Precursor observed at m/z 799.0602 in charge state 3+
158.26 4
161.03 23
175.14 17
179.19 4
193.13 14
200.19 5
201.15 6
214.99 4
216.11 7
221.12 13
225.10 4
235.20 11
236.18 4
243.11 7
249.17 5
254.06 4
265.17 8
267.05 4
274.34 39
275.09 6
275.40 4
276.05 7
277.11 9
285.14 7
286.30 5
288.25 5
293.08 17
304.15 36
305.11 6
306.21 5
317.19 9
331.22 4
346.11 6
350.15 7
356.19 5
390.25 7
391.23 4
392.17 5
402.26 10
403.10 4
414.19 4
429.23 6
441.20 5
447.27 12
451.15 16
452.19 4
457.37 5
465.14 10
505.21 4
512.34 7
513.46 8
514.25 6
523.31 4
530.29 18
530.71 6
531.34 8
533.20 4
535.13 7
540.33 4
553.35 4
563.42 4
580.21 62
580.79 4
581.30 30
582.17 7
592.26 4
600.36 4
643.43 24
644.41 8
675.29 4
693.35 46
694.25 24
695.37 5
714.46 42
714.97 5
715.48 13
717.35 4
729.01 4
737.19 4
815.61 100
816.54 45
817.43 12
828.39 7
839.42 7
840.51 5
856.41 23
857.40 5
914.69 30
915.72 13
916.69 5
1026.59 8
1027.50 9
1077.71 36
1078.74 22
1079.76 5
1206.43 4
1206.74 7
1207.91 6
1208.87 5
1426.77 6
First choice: [+57.0215]-MDFELYLGYEYVTALQNLR, 0.70
Observed mass: 2394.159 Da
Identified fragments:
175.14: y1
288.25: y2
402.26: y3
530.29: y4
643.43: y5
714.46: y6
815.61: y7
914.69: y8
1077.71: y9
1206.74: y10
1426.77: y12
304.15: b2
451.15: b3
580.21: b4
693.35: b5
856.41: b6
1026.59: b8
512.34: y4-H2O
675.29: b5-H2O
161.03: a1
276.05: a2
452.19: b3 isotope
644.41: y5 isotope
694.25: b5 isotope
816.54: y7 isotope
857.40: b6 isotope
915.72: y8 isotope
1078.74: y9 isotope
1207.91: y10 isotope

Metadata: The protein sample was treated with trypsin for digestion. Fragmentation technique: HCD. Fragment tolerance: 0.5 m/z.